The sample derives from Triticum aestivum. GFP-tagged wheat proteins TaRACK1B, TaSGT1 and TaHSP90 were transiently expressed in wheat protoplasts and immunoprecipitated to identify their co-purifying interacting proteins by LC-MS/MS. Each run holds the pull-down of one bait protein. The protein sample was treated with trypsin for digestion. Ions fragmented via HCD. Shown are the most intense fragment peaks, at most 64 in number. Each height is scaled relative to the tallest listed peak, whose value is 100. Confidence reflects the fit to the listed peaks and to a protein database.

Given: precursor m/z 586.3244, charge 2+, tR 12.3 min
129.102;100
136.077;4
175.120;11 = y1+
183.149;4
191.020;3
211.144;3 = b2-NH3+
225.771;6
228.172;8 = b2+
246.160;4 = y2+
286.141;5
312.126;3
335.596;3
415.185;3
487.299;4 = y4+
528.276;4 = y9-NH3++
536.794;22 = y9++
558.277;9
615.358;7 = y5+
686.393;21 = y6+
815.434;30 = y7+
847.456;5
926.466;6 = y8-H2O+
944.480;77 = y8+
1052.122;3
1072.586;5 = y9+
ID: VKEEAQQLAR
Confidence in the match: 0.99
Also possible: none found
Modified residues: none; Chemical formula: C49H86N16O17; Monoisotopic mass: 1170.6357 Da; Precursor mass error: -1.2 ppm; Matched intensity: 58%; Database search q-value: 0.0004; Measured neutral mass: 1170.634 Da; Stretches of unproven order: Q7-L8